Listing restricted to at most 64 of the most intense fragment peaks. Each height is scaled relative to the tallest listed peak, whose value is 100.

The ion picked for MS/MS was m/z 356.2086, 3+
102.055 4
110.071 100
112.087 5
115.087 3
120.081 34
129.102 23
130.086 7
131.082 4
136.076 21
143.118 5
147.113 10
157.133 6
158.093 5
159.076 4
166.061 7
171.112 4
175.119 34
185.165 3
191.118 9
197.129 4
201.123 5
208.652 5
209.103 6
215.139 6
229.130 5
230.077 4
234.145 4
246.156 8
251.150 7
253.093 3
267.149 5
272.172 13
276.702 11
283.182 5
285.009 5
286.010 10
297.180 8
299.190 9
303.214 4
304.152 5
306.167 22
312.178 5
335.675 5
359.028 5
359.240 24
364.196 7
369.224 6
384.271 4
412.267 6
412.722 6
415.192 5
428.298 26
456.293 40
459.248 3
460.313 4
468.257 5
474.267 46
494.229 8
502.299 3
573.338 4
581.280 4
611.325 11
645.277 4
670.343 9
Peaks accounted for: {"110.071": "Imm-H", "112.087": "Imm-R-NH3", "120.081": "b2-NH3(2+)", "158.093": "y1-NH3", "175.119": "y1", "201.123": "internal VT", "229.130": "y2-NH3", "246.156": "y2", "253.093": "internal HD", "297.180": "b5(2+)", "306.167": "y5(2+)", "359.240": "y3", "428.298": "a4", "456.293": "b4", "474.267": "y4", "611.325": "y5"}
Interpretation: RVTVHDIAR [high, 99%]
Elemental formula: C45H79N17O13
Theoretical neutral mass: 1065.6043 Da
Share of listed intensity explained: 55%
Bond coverage: 5 of 8
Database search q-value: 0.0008
From protein: 3-methyl-2-oxobutanoate hydroxymethyltransferase (panB, A0AB37XA30)
Species: Streptomyces albidoflavus
Precursor neutral mass: 1065.604 Da

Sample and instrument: Proteins were digested with trypsin. Acquisition: HCD on Orbitrap Exploris 480.